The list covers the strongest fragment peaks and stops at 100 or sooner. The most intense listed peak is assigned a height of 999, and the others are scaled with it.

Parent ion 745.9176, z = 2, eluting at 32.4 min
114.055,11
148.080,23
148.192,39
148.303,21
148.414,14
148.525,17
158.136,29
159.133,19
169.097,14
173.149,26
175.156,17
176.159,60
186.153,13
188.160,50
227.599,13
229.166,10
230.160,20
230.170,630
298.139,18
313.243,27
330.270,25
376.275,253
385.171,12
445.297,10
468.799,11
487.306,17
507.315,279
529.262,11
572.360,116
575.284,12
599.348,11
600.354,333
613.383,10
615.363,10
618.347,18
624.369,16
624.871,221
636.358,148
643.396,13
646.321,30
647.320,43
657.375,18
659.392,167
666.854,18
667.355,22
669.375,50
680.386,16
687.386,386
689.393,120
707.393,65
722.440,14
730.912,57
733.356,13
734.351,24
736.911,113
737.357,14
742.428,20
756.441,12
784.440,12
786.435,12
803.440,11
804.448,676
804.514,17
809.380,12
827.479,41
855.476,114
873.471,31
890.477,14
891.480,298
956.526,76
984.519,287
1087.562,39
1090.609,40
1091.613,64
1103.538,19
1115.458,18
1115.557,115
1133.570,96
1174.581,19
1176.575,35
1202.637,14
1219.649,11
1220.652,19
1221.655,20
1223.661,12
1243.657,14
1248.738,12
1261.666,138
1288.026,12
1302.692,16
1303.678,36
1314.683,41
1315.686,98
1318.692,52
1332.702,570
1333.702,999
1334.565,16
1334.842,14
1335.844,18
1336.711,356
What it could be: {"(ac)-AEK(tmt)SPAEMK(tmt)": 0.99}
Modified residues: acetylation on the N-terminus, a TMT 6/10/11-plex tag on K3 and a TMT 6/10/11-plex tag on K9; Calculated monoisotopic mass: 1489.8216 Da; Precursor mass error: -0.6 ppm; Intensity explained: 57%; Cleavages seen: 8 of 8; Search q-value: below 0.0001
Fragment annotation: 376.275 = y1 +K(tmt), 507.315 = y2 +M, 636.358 = y3 +E, 707.393 = y4 +A, 804.448 = y5 +P, 891.480 = y6 +S, 1248.738 = y7 +K(tmt), 624.871 = y7(2+), 689.393 = y8(2+) +E, 114.055 = b1 +(ac)-A, 600.354 = b3 +EK(tmt), 687.386 = b4 +S, 784.440 = b5 +P, 855.476 = b6 +A, 984.519 = b7 +E, 1115.557 = b8 +M, 618.347 = y3-18, 786.435 = y5-18, 873.471 = y6-18, 680.386 = y8-18(2+), 669.375 = b4-18, 572.360 = a3, 659.392 = a4, 756.441 = a5, 827.479 = a6, 956.526 = a7, 1087.562 = a8, 736.911 = parent-18(2+), 169.097 = internal-PA, 298.139 = internal-PAE, 385.171 = internal-SPAE, 445.297 = internal-K(tmt)S, 487.306 = internal-EK(tmt), 613.383 = internal-K(tmt)SPA, 230.170 = cleaved tag

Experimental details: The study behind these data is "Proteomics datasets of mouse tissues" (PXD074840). The sample material stems from Mus musculus. Conditions of this sample: strain: C57BL/6N; sex: male and female mixed in TMT set. Peptides were generated by digestion with trypsin. Mass spectrometer Orbitrap Exploris 240, fragmentation HCD.